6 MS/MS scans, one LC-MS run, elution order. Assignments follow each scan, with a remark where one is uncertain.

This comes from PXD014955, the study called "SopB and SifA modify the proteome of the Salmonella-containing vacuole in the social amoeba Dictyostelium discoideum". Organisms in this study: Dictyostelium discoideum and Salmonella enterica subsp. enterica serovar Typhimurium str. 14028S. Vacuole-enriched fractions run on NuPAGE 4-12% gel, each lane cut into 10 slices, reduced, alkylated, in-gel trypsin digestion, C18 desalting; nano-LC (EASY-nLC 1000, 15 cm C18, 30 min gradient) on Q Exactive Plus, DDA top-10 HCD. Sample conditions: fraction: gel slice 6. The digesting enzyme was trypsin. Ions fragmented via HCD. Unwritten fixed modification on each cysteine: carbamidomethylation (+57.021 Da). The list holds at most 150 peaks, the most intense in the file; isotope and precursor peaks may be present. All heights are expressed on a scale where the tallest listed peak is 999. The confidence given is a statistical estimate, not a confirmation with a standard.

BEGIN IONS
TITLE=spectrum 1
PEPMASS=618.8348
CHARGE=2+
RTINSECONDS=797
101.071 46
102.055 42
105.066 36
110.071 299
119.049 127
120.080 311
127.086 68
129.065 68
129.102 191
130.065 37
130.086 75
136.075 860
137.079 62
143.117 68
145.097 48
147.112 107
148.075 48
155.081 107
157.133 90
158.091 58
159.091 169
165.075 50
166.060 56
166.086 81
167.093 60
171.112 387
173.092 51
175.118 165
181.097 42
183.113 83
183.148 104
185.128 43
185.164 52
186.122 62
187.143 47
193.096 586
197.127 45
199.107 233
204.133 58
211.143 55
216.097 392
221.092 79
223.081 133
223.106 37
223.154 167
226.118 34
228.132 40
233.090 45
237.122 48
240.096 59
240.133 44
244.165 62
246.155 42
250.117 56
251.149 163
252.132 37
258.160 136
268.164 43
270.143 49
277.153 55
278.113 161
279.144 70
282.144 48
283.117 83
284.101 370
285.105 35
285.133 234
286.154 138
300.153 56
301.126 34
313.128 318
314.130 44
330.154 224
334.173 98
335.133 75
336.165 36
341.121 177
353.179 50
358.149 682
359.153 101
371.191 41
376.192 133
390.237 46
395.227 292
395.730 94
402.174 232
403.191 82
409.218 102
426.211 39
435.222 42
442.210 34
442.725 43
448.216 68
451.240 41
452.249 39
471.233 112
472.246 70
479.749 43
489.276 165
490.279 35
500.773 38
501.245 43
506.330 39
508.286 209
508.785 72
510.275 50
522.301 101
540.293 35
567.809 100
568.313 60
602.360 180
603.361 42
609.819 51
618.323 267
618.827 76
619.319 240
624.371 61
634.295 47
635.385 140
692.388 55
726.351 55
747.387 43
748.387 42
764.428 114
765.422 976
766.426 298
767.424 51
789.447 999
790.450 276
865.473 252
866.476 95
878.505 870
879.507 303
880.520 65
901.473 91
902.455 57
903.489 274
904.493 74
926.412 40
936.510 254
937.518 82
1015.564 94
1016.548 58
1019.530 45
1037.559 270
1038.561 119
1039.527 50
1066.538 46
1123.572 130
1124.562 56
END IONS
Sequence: TPTATELLYAR isolated at M+1
Assignment confidence: secure, 99%
Identified fragments:
y1	175.12
y2	246.16
y3	409.22
y4	522.30
y5	635.39
y6	764.43
y7	865.47
y8	936.51
y9	1037.56
y10^2	567.81
b2	199.11
b3	300.15
b4	371.19
y1-NH3	158.09
y9-H2O^2	510.28
b2-H2O	181.10
b3-H2O	282.14
b4-H2O	353.18
a2	171.11
p-NH3^2	609.82
int. PTA-H2O	252.13
int. PTA	270.14
int. LLY	390.24
imm(E)	102.06
imm(Y)	136.08
imm(Y) isotope	137.08
y10^2 isotope	568.31
y7 isotope	866.48
y8 isotope	937.52
y9 isotope	1038.56

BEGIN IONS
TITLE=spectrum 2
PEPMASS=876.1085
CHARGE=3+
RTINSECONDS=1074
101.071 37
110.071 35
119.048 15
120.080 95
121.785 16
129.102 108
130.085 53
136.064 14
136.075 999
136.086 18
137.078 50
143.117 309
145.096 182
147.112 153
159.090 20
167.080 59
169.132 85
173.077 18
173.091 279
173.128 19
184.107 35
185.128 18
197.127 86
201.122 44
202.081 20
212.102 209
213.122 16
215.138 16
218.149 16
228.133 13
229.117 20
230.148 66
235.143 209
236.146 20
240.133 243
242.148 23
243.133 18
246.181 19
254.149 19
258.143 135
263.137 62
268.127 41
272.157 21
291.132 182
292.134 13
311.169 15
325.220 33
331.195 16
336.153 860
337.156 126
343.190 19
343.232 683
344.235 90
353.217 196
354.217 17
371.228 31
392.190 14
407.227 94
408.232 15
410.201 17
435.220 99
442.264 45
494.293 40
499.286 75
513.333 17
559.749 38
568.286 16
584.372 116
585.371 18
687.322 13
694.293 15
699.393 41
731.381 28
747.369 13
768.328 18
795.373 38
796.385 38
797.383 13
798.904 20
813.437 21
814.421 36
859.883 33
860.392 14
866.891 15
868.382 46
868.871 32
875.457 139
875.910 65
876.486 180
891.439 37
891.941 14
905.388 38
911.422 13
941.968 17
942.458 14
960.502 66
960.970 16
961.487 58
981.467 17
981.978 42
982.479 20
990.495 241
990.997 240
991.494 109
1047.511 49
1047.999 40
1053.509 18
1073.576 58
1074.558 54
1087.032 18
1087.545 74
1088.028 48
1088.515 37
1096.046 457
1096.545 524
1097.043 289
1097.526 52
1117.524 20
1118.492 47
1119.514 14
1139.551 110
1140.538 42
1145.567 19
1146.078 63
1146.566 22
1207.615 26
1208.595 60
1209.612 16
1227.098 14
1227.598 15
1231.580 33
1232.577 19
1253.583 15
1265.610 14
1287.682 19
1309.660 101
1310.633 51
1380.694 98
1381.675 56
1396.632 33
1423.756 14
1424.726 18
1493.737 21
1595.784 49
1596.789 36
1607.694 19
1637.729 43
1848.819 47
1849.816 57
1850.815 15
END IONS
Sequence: TAYVPNPTWGNHN[Deamidated]VIFNDAGIPVK isolated at M+1
Assignment confidence: uncertain, 50%
Competing matches: TAYVPNPTWGNHNVIFN[Deamidated]DAGIPVK isolated at M+1 (outside chance, 35%)
Identified fragments for the leading candidate:
y1	147.11
y2	246.18
y3	343.23
y5	513.33
y6	584.37
y7	699.39
y8	813.44
y8^2	407.23
y9	960.50
y10	1073.58
y12	1287.68
y13	1424.73
y15	1595.78
y16^2	891.44
y17^2	941.97
y18^2	990.50
y19^2	1047.51
y20^2	1096.05
y21^2	1145.57
y22^2	1227.10
b2	173.09
b3	336.15
b4	435.22
y1-H2O	129.10
y1-NH3	130.09
y3-H2O	325.22
y18-NH3^2	981.98
y20-H2O^2	1087.03
y20-NH3^2	1087.55
b14-NH3^2	768.33
b19-H2O^2	1048.00
b23-NH3^2	1231.58
a2	145.10
int. VP-CO	169.13
int. PN-CO	184.11
int. VP	197.13
int. PN	212.10
int. YV-CO	235.14
int. AGI	242.15
int. YV	263.14
int. VPN	311.17
int. PNPT	410.20
imm(H)	110.07
imm(F)	120.08
imm(Y)	136.08
imm(W)	159.09
imm(Y) isotope	137.08
int. YV-CO isotope	236.15
b3 isotope	337.16
y3 isotope	344.24
y6 isotope	585.37
y16^2 isotope	891.94
y18-NH3^2 isotope	982.48
y18^2 isotope	991.00
y18^2 2nd isotope	991.49
y20^2 isotope	1096.55
y20^2 2nd isotope	1097.04
y21^2 isotope	1146.08
y22^2 isotope	1227.60
y15 isotope	1596.79

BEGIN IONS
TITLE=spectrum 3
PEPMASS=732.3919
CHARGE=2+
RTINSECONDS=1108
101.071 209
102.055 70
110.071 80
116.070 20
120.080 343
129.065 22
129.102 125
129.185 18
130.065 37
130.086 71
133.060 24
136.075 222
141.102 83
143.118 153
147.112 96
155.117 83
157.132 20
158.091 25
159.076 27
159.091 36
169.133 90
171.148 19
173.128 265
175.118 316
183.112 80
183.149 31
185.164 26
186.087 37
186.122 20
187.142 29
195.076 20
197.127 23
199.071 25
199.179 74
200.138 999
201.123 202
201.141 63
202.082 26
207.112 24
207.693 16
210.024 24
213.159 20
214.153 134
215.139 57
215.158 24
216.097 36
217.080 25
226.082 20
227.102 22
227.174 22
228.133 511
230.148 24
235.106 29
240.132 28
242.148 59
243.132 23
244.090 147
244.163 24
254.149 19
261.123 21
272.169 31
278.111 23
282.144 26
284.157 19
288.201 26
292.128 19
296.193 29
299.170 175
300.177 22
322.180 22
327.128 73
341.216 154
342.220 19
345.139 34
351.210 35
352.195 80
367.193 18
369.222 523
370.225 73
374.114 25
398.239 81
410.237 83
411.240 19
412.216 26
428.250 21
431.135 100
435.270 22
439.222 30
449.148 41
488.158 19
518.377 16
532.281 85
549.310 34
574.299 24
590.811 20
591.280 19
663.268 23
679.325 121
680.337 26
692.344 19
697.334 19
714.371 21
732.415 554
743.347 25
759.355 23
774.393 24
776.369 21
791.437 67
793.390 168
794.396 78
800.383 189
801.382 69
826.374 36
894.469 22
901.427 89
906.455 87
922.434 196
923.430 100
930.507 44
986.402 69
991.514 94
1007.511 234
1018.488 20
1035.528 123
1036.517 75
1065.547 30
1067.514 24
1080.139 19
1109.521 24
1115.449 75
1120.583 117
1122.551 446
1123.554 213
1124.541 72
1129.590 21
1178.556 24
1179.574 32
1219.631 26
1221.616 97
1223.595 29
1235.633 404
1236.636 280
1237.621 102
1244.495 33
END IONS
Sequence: NILSIENFYPPR isolated at M+1
Assignment confidence: secure, 99%
Identified fragments:
y1	175.12
y2	272.17
y3	369.22
y4	532.28
y6	793.39
y7	922.43
y8	1035.53
y9	1122.55
y10	1235.63
b2	228.13
b3	341.22
b4	428.25
y1-NH3	158.09
y3-H2O	351.21
y3-NH3	352.20
y6-NH3	776.37
y8-NH3	1018.49
b4-H2O	410.24
a2	200.14
int. LS-CO	173.13
int. LS-H2O	183.11
int. IL-CO	199.18
int. LS	201.12
int. IE-CO	215.14
int. EN-CO	216.10
int. EN-H2O	226.08
int. IL	227.17
int. IE	243.13
int. EN	244.09
int. YP	261.12
imm(E)	102.06
imm(F)	120.08
imm(Y)	136.08
a2 isotope	201.14
b3 isotope	342.22
y3 isotope	370.23
b4-H2O isotope	411.24
y6 isotope	794.40
y7 isotope	923.43
y9 isotope	1123.55
y10 isotope	1236.64

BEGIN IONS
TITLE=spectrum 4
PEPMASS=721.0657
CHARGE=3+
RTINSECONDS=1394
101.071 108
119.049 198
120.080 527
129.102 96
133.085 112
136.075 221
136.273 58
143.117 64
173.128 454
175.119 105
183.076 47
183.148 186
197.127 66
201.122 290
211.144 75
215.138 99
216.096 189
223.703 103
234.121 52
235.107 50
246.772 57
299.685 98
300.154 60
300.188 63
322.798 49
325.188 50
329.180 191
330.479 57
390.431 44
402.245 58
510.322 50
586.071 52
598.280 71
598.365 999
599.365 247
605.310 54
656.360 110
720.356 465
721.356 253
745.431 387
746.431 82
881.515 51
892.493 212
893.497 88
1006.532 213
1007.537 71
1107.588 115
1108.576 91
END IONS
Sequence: SIQSQPISVITNFFPVQVR isolated at M+1
Assignment confidence: secure, 99%
Identified fragments:
y1	175.12
y3	402.25
y5	598.37
y5^2	299.69
y6	745.43
y7	892.49
y8	1006.53
y9	1107.59
b2	201.12
b3	329.18
a2	173.13
int. PI-CO	183.15
int. PV	197.13
int. PI	211.14
int. IT	215.14
int. QS	216.10
int. ISV	300.19
int. PVQ	325.19
int. PISVI	510.32
imm(Q)	101.07
imm(F)	120.08
y5 isotope	599.37
y6 isotope	746.43
y7 isotope	893.50
y8 isotope	1007.54

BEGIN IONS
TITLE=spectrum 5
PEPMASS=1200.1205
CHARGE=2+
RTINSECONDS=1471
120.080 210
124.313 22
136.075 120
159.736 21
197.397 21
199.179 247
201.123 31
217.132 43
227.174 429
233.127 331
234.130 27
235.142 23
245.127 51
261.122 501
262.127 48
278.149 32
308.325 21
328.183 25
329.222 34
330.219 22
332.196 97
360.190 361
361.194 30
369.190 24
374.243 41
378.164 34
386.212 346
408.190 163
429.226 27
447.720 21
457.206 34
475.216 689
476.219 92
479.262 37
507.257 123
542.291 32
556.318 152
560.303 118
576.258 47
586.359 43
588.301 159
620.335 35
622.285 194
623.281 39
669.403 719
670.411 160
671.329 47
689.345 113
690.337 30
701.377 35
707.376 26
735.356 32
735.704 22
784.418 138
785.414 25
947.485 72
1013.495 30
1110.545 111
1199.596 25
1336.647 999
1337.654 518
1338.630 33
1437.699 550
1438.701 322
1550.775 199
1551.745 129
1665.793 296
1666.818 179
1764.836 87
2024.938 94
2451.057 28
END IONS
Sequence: LIFPYVDITPEYYDLGLPNR isolated at M+1
Assignment confidence: secure, 99%
Identified fragments:
y3	386.21
y5	556.32
y6	669.40
y7	784.42
y8	947.49
y9	1110.55
y11	1336.65
y12	1437.70
y13	1550.78
y14	1665.79
y15	1764.84
b2	227.17
b3	374.24
y3-NH3	369.19
a2	199.18
int. FP-CO	217.13
int. PY-CO	233.13
int. FP	245.13
int. PY	261.12
int. VDI	328.18
int. PYV	360.19
int. YVD	378.16
int. FPY	408.19
int. PYVD	475.22
int. FPYV	507.26
int. PYVDI	588.30
int. PYVDIT	689.35
imm(F)	120.08
imm(Y)	136.08
int. PY-CO isotope	234.13
int. PY isotope	262.13
int. PYV isotope	361.19
int. PYVD isotope	476.22
y6 isotope	670.41
y11 isotope	1337.65
y12 isotope	1438.70

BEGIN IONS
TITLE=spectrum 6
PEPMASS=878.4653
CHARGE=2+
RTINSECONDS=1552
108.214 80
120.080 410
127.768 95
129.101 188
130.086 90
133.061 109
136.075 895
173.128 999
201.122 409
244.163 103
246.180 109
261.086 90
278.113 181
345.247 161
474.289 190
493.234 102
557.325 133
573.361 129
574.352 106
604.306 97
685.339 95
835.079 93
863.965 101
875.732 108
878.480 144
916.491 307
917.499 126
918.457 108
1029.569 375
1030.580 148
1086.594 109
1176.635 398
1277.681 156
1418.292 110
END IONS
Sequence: SIYNTFIDDLVEVVK isolated at M+1
Assignment confidence: secure, 99%
Identified fragments:
y2	246.18
y3	345.25
y4	474.29
y5	573.36
y8	916.49
y9	1029.57
y10	1176.64
y11	1277.68
b2	201.12
y1-H2O	129.10
y1-NH3	130.09
a2	173.13
int. YN	278.11
imm(F)	120.08
imm(Y)	136.08
y8 isotope	917.50
y9 isotope	1030.58